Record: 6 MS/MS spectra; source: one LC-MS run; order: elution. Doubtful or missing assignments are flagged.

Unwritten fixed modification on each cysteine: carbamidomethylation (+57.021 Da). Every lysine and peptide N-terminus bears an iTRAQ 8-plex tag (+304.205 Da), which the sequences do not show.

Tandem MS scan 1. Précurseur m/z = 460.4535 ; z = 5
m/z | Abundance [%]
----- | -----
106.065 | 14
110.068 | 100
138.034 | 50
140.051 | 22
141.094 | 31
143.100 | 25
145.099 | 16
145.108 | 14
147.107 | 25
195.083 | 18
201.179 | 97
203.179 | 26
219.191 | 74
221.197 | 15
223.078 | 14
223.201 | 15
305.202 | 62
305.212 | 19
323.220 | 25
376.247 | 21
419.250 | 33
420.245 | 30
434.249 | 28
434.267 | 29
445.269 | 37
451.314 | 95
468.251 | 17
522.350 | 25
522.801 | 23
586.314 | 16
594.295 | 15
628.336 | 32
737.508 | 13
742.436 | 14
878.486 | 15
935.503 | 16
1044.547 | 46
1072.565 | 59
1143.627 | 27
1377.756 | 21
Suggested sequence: EHGIHGHVFAGSGNAAK with an M+1 precursor
Probability: 0.90
Close rivals: EHGIHGHVFAGSGN(+0.98)AAK, 0.05
Stretches of unproven order: H2-G3, I4-H5, F9-A15
Peak assignments (best match): 110.068 = immonium H, 451.314 = y1, 1072.565 = b7, 628.336 = b3, 434.249 = b1, 522.350 = y2, 305.212 = intact tag, 468.251 = b6++, 586.314 = b8++, 935.503 = b6, 878.486 = b5

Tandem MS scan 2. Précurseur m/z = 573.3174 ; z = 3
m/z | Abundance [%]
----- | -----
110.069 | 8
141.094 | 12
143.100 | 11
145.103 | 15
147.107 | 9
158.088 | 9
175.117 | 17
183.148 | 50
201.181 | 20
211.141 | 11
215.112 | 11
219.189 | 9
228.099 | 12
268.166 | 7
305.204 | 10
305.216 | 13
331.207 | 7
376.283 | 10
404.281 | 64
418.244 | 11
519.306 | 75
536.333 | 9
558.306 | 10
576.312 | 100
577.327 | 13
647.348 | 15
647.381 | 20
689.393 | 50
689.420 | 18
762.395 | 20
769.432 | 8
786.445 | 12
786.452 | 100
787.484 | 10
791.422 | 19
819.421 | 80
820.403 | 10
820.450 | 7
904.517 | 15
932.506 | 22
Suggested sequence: VDQN(+0.98)GLPLGTSVGR
Probability: 0.95
Stretches of unproven order: Q3-N4, G9-T10, V12-G13
Peak assignments: 576.312 = y6, 819.421 = b5, 519.306 = b2, 404.281 = b1, 689.393 = y7, 932.506 = b6, 762.395 = b4, 791.422 = a5, 175.117 = y1, 786.445 = y8, 215.112 = y2-NH3, 418.244 = y4, 558.306 = y6-H2O, 376.283 = a1, 769.432 = y8-NH3, 331.207 = y3, 268.166 = GLP internal

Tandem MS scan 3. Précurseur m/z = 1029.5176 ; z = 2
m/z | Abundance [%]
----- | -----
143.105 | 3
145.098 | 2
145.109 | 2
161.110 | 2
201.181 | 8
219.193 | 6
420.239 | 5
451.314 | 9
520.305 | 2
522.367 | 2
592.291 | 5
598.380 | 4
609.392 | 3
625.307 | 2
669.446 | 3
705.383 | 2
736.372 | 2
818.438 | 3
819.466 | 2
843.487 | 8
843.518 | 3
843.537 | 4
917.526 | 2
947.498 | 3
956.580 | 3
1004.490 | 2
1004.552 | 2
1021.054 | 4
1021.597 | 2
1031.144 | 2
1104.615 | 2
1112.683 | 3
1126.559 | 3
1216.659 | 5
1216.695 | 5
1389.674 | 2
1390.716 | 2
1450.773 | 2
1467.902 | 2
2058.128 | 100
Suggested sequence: SQSENFEYVAFK with an M+1 precursor
Probability: 0.30
Close rivals: SQSEN(+0.98)FEYVAFK, 0.30
Peak assignments (best match): 451.314 = y1, 598.380 = y2, 736.372 = b4, 520.305 = b2

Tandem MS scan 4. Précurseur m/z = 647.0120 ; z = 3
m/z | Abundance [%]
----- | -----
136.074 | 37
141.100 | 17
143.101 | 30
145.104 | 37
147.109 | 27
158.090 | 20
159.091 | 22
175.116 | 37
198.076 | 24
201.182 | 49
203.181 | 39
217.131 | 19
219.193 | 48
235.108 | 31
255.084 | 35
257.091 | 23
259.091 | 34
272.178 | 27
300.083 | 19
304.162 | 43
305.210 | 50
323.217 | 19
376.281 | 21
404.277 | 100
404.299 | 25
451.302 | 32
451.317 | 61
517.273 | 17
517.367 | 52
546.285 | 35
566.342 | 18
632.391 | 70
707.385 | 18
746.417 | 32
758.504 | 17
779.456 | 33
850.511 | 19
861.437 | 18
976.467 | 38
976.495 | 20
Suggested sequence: VLN(+0.98)FAIDDSILEER
Probability: 0.99
Protein match: adenylate kinase (Ahy_A01g002415, A0A445ER63) | Location: 143-156 | Stretches of unproven order: S9-I10, L11-E12
Peak assignments: 404.277 = b1, 632.391 = b3, 517.367 = b2, 304.162 = y2, 976.467 = y8, 175.116 = y1, 546.285 = y4, 779.456 = b4, 746.417 = y6, 376.281 = a1, 158.090 = y1-NH3, 850.511 = b5, 861.437 = y7

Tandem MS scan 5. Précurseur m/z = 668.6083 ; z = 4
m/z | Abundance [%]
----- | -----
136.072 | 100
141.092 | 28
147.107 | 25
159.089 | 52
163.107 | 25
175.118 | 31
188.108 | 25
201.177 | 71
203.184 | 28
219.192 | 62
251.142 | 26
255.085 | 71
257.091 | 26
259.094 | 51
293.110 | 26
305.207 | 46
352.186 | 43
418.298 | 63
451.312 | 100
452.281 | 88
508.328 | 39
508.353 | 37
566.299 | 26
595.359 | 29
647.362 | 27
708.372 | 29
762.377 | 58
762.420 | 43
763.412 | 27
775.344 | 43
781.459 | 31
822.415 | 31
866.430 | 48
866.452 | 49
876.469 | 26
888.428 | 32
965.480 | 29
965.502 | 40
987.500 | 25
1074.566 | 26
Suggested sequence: FGNQDVIAGVILGTGTNAAYVER with an M+2 precursor
Probability: 0.90
Stretches of unproven order: G2-D5, I7-T16, Y20-E22
Peak assignments: 452.281 = b1, 866.430 = b5, 965.502 = b6, 822.415 = y7, 175.118 = y1, 595.359 = a3, 708.372 = y6, 566.299 = y4

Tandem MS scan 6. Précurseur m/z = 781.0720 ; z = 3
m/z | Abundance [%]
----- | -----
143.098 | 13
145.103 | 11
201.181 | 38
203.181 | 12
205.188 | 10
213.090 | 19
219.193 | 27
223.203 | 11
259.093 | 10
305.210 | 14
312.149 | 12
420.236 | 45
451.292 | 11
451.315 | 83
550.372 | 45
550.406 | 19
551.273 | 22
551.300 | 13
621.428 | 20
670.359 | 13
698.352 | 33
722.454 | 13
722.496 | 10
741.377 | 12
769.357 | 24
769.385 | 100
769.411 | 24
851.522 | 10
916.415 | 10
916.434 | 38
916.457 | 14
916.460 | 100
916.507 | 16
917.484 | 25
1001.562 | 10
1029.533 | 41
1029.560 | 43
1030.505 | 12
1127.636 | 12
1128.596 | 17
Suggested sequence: DMFAFLVETMETAVK with an M+1 precursor
Probability: 0.99
Protein match: Uncharacterized protein (Ahy_B02g059781, A0A445AHB2) | Location: 167-181 | Stretches of unproven order: E8-M10, E11-T12, A13-V14
Peak assignments: 769.385 = b4, 451.315 = y1, 420.236 = b1, 1029.533 = b6, 698.352 = b3, 551.273 = b2, 621.428 = y3, 1128.596 = b7, 305.210 = intact tag, 916.457 = b5, 670.359 = a3, 851.522 = y5

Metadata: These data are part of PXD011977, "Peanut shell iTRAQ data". Species of origin: Arachis hypogaea. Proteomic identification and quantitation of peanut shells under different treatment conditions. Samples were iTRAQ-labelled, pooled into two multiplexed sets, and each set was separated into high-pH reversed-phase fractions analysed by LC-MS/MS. Experimental condition: run type: fraction series; material: shell; extract: high-pH reversed-phase peptide fraction; itraq channels: mixed treatment conditions. The proteins had been digested by trypsin. Recorded on TripleTOF 5600.